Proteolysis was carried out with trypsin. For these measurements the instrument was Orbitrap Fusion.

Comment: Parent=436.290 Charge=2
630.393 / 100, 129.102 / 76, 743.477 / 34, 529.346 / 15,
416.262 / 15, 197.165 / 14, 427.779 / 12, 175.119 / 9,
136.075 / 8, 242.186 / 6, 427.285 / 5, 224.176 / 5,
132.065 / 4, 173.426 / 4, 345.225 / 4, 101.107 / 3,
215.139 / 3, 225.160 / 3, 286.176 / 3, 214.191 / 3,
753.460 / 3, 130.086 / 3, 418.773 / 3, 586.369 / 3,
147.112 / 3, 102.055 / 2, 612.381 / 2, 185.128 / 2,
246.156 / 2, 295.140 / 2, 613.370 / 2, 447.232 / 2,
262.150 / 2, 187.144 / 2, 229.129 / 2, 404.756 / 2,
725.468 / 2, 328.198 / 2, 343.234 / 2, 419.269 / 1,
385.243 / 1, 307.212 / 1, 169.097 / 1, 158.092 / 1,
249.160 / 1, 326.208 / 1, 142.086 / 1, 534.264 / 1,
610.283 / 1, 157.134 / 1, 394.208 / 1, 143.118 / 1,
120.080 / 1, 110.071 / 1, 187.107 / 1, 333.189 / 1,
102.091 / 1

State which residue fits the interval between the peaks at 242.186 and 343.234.
A residue mass of 101.048, that of threonine (T), matches the observed gap of 101.048.

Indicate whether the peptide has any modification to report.
No reportable modification.

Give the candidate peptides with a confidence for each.
KITLAVAR - 99%

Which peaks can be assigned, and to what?
a1 (101.107); internal LA-CO (157.134); y1-NH3 (158.092); y1 (175.119); internal LA (185.128); internal IT-CO (187.144); a2 (214.191); internal IT (215.139); b2-H2O (224.176); b2-NH3 (225.160); y2-NH3 (229.129); b2 (242.186); y2 (246.156); internal TLA (286.176); b3-NH3 (326.208); y3-NH3 (328.198); b3 (343.234); y3 (345.225); internal TLAV (385.243); y4 (416.262); precursor-H2O^2 (427.285); precursor-NH3^2 (427.779); y5 (529.346); y6-H2O (612.381); y6-NH3 (613.370); y6 (630.393); y7-H2O (725.468); y7 (743.477)

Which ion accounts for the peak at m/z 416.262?
That's y4 at m/z 416.262, in other words the last 4 residues (AVAR), charge 1+.

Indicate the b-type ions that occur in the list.
b2 and b3.

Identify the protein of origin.
GDP-mannose 4,6-dehydratase (gmd, C0CVQ5, [Clostridium] asparagiforme), residues 194 to 201.

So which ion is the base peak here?
For m/z 630.393, the assignment is y6: the last 6 residues (TLAVAR), charge 1+.